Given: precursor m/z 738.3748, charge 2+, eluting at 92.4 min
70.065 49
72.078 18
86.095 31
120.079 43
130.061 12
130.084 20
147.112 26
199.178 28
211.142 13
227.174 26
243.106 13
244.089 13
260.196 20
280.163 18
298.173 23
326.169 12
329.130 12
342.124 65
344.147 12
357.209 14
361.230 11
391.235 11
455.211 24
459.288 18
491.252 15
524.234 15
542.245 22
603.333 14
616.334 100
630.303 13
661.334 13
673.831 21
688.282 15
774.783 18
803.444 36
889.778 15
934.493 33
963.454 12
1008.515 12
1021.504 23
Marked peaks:
m/z 616.334: y11(2+)
m/z 342.124: b3
m/z 70.065: imm P
m/z 803.444: y7
m/z 934.493: y8
m/z 86.095: imm L/I
m/z 199.178: internal II-28
m/z 227.174: internal II
m/z 147.112: y1
m/z 455.211: b4
m/z 1021.504: y9
m/z 298.173: internal PLS
m/z 542.245: b5
m/z 130.084: y1-17
m/z 260.196: y2
m/z 280.163: internal PLS-18
m/z 524.234: b5-18
m/z 603.333: y5
m/z 211.142: internal PL
m/z 326.169: internal DPL
Leading candidate: [+42.0106]-SDPLSMSLDDIIK - 90%
Formula: C63H106N14O24S; Protein match: RNA and export factor-binding protein 2 (L484_001844, W9QZL4); Protein positions: 2-14; Observed mass: 1474.735 Da; Order taken from the database: S1-D2, S7-L8, D9-I11

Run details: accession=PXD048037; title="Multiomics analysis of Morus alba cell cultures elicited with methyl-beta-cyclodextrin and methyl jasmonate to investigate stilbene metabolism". The sample was obtained from Morus alba. The sample: material: suspension culture cells; extract: total protein, phenol extraction, tryptic digest. Digest: trypsin. Mass spectrometer: 6550 iFunnel Q-TOF LC/MS. Fragmentation method: CID.